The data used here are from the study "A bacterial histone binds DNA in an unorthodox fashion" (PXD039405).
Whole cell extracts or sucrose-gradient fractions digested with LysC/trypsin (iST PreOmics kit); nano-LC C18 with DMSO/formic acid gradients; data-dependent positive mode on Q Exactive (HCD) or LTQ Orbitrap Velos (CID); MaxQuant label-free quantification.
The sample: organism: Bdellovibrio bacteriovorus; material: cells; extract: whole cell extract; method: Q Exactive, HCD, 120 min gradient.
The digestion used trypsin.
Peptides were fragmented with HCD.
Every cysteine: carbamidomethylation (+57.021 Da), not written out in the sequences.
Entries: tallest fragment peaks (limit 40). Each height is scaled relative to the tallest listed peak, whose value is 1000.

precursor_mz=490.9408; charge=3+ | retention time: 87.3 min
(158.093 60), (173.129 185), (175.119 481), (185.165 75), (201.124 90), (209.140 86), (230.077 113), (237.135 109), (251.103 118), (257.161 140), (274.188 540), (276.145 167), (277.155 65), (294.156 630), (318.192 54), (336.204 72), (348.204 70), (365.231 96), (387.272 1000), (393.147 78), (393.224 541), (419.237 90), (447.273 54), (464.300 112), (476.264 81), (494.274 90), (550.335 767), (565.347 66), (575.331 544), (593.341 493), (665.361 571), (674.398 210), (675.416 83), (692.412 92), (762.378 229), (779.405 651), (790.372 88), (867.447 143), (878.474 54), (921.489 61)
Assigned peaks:
y3+: 387.272
y4+: 550.335
y6+: 779.405
b3+: 294.156
y5+: 665.361
b6-H2O+: 575.331
b4+: 393.224
y2+: 274.188
b6+: 593.341
y1+: 175.119
y6-NH3+: 762.378
b7-H2O+: 674.398
internal-VT-CO: 173.129
b3-H2O+: 276.145
y2-NH3+: 257.161
internal-ND: 230.077
internal-VH: 237.135
a4+: 365.231
b7+: 692.412
internal-VT: 201.124
internal-VH-CO: 209.140
internal-VHV: 336.204
a6+: 565.347
internal-YL: 277.155
y1-NH3+: 158.093
y7+: 878.474
Best candidate: GVHVVTVNDYLVR, firm
Modifications: none; Molecular formula: C66H107N19O19; Mass error: +1.0 ppm; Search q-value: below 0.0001; Source protein: Protein translocase subunit SecA (secA, Q6MR29); Protein positions: 125-137